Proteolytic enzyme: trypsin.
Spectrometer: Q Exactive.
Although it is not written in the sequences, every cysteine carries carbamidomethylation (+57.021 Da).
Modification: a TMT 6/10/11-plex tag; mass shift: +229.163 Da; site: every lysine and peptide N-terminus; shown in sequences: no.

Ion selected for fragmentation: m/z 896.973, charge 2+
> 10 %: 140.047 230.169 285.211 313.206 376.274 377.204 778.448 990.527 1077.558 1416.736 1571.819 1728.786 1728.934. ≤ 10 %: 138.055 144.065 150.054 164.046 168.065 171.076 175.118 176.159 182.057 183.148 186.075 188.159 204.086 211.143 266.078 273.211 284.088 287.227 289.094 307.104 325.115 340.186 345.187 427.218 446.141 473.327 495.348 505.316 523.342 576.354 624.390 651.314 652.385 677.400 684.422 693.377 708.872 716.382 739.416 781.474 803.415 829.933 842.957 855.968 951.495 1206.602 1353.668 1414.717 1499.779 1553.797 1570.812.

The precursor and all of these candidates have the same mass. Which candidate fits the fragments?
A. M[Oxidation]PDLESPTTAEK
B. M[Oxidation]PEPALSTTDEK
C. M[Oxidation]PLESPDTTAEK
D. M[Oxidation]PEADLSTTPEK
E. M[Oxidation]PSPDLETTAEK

Candidate C, M[Oxidation]PLESPDTTAEK.

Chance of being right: 99%
Explained peaks: 230.17 [whole tag]; 340.19 [internal PLE]; 376.27 [y1]; 377.20 [b1]; 427.22 [internal PLES]; 505.32 [y2]; 523.34 [b3-CH4SO]; 576.35 [y3]; 652.39 [b4-CH4SO]; 677.40 [y4]; 708.87 [y11^2+]; 716.38 [b4]; 739.42 [b5-CH4SO]; 778.45 [y5]; 803.42 [b5]; 951.50 [b7-CH4SO]; 990.53 [y7]; 1077.56 [y8]; 1206.60 [y9]; 1353.67 [b11-CH4SO]; 1416.74 [y11]